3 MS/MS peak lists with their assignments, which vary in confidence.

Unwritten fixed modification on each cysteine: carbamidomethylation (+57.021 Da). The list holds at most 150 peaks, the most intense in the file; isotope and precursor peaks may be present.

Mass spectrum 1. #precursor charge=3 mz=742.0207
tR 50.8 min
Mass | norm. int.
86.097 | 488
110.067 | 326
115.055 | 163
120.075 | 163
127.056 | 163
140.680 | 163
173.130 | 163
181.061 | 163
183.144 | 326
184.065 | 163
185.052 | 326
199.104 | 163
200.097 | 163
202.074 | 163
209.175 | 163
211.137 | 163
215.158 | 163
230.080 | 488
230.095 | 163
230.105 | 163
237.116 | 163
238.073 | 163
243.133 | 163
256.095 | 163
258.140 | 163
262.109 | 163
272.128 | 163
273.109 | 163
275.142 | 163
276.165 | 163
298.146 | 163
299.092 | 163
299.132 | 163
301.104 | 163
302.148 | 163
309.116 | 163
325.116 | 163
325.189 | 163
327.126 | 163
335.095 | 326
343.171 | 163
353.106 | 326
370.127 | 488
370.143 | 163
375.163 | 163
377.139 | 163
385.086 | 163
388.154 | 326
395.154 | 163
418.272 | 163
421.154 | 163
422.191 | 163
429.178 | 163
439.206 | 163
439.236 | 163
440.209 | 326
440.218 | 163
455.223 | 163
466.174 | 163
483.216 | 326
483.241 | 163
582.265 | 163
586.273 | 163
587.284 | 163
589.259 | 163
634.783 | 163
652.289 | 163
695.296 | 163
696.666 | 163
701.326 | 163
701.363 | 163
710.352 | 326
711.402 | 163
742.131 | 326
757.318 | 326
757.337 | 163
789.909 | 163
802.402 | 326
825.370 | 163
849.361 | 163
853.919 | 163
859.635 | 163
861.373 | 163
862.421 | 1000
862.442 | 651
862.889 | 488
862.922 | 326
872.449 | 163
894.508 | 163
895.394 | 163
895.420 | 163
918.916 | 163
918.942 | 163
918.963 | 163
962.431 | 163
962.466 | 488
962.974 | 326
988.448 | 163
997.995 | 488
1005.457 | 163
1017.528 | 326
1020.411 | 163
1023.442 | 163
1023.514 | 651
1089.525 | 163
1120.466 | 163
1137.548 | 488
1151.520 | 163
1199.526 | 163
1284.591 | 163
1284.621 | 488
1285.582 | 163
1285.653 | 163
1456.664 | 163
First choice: N[+0.9840]NASLPLGGDFNPTDRDYEK (tentative); or NN[+0.9840]ASLPLGGDFNPTDRDYEK (doubtful)
Positional isomers that this scan does not fully resolve.
What each peak is for the leading candidate:
  862.421 y15²⁺
  1023.514 y8
  86.097 Imm-L/I
  230.080 b2
  962.466 y17²⁺
  997.995 y18²⁺
  1137.548 y9
  1284.621 y10
  388.154 b4
  483.216 b5-H2O
  710.352 y5
  862.922 y15²⁺ 13C
  962.974 y17²⁺ 13C
  258.140 y2-H2O
  273.109 a3
  276.165 y2
  301.104 b3
  325.189 int. PLGG
  343.171 int. LGGD
  370.143 b4-H2O
  422.191 y3-NH3
  439.206 y3
  440.218 int. PLGGD
  455.223 y7-NH3²⁺
  587.284 int. PLGGDF
  711.402 b7
  757.337 y13²⁺
  825.370 y6
  853.919 y15-NH3²⁺
  918.942 y16²⁺
  1005.457 y8-H2O
  1120.466 y9-NH3
  1456.664 y12

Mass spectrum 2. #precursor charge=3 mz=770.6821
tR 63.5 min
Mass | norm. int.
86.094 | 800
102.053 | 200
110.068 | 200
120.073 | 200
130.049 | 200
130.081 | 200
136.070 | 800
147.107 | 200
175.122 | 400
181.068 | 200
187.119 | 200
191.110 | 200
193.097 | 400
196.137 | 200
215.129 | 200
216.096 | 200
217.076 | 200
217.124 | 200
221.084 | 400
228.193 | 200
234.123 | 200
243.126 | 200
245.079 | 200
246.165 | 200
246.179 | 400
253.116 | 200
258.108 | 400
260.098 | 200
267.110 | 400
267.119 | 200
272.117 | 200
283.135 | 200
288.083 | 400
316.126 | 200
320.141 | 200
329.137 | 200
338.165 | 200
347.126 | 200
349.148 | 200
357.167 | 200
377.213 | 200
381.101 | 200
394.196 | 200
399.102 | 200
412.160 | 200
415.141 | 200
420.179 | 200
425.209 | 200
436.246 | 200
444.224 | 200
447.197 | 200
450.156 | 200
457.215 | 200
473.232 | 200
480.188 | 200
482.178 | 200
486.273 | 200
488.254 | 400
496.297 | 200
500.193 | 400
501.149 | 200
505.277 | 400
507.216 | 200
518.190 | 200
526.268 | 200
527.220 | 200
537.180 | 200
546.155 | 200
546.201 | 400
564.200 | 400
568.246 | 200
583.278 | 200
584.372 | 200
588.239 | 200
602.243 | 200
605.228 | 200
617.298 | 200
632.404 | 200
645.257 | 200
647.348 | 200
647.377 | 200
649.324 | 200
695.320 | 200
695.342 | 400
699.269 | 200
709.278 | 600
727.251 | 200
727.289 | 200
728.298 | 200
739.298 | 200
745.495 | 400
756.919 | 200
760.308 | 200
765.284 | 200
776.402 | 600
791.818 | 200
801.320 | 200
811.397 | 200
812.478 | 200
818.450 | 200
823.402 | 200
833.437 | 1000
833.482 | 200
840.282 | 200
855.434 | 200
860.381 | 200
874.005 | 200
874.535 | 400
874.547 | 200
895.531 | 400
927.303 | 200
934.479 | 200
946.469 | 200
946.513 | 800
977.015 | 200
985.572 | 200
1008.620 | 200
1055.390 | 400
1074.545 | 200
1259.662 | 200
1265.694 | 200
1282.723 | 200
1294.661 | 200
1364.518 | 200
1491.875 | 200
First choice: EDDGFYMSAGYQIGEAAQMVK (confident)
Modified residues: none; Mass error: +11.4 ppm
What each peak is:
  833.437 y8
  86.094 Imm-L/I
  946.513 y9
  776.402 y7
  246.179 y2
  258.108 int. GEA
  288.083 int. DDG
  488.254 y4-NH3
  505.277 y4
  546.201 b5-H2O
  564.200 b5
  1055.390 b10-H2O
  102.053 a1
  130.081 y1-NH3
  147.107 y1
  216.096 int. SAG
  217.076 a2
  245.079 b2
  329.137 int. GEAA
  349.148 int. GYQ
  377.213 y3
  399.102 b4-H2O
  420.179 int. AGYQ
  647.348 y6
  727.251 b6
  840.282 b7-H2O
  927.303 b8-H2O
  1074.545 y10
  1294.661 y12
  1364.518 b12

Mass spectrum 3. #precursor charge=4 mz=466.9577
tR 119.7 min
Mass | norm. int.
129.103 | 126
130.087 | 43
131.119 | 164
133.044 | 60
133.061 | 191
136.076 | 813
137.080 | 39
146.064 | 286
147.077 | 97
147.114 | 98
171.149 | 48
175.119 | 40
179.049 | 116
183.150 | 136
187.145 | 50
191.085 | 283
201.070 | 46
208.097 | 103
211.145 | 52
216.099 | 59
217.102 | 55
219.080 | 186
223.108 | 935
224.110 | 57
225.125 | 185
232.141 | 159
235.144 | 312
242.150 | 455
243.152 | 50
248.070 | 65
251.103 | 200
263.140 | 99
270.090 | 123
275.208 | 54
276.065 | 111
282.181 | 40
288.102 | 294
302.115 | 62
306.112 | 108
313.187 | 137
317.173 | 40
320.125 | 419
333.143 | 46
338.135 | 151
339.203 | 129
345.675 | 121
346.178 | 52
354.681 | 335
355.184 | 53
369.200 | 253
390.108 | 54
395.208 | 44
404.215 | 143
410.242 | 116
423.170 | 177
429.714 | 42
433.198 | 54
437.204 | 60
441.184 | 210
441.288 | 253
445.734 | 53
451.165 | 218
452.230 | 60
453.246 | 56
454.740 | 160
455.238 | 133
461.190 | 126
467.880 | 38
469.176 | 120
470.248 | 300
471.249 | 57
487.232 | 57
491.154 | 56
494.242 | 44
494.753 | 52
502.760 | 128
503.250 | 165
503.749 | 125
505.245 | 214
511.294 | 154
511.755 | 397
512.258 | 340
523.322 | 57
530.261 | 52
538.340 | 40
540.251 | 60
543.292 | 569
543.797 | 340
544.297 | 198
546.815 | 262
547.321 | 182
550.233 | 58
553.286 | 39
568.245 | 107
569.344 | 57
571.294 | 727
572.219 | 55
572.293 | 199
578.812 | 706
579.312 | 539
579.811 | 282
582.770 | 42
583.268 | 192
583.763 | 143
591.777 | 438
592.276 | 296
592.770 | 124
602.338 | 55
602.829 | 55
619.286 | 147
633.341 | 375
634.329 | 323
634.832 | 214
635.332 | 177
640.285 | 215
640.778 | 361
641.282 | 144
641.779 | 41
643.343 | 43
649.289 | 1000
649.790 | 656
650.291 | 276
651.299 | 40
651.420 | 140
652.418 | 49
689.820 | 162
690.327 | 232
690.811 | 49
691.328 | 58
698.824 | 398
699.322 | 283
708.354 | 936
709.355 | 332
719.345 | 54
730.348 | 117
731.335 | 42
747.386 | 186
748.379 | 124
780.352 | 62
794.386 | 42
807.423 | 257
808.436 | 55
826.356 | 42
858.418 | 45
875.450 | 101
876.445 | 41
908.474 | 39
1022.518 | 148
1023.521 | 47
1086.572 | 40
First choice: MSSYVN[+0.9840]CNTVHTTHGR (confident)
Modified residues: deamidation on N6; Mass error: +1.3 ppm
What each peak is:
  649.289 y11²⁺
  708.354 y6
  223.108 int. SY-CO
  136.076 Imm-Y
  571.294 y5
  649.790 y11²⁺ 13C
  591.777 y10²⁺
  320.125 int. SSY-H2O
  698.824 y12²⁺
  511.755 y9²⁺
  640.778 y11-NH3²⁺
  512.258 y9²⁺ 13C
  354.681 y6²⁺
  709.355 y6 13C
  235.144 int. YV-CO
  470.248 y4
  592.276 y10²⁺ 13C
  288.102 b3-H2O
  191.085 a2
  699.322 y12²⁺ 13C
  650.291 y11²⁺ 13C2
  807.423 y7
  369.200 y3
  690.327 y12-H2O²⁺ 13C
  451.165 b4-H2O
  640.285 y11-H2O²⁺
  441.184 a4
  251.103 int. SY
  572.293 y5 13C
  583.268 y10-NH3²⁺
  219.080 b2
  503.250 y9-NH3²⁺
  689.820 y12-H2O²⁺
  454.740 y8²⁺
  232.141 y2
  338.135 int. SSY
  1022.518 y9
  641.282 y11-NH3²⁺ 13C
  404.215 y7²⁺
  583.763 y10-NH3²⁺ 13C
  455.238 y8²⁺ 13C
  502.760 y9-H2O²⁺
  503.749 y9-NH3²⁺ 13C
  592.770 y10²⁺ 13C2
  345.675 y6-H2O²⁺
  469.176 b4
  276.065 int. N[+0.9840]C
  306.112 b3
  568.245 b5
  263.140 int. YV
  248.070 int. N[+0.9840]C-CO
  780.352 y13²⁺
  133.044 Imm-C(cam)
  452.230 y4-H2O
  540.251 a5
  437.204 int. SSYV
  216.099 int. NT
  550.233 b5-H2O
  471.249 y4 13C
  224.110 int. SY-CO 13C
  491.154 int. N[+0.9840]CNT
  808.436 y7 13C
  390.108 int. N[+0.9840]CN
  433.198 y11³⁺
  355.184 y6²⁺ 13C
  445.734 y8-H2O²⁺
  346.178 y6-H2O²⁺ 13C
  1023.521 y9 13C
  201.070 b2-H2O
  395.208 y7-H2O²⁺
  582.770 y10-H2O²⁺
  641.779 y11-NH3²⁺ 13C2
  175.119 y1
  908.474 y8
  553.286 y5-H2O
  137.080 Imm-Y 13C

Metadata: Cleavage enzyme: trypsin.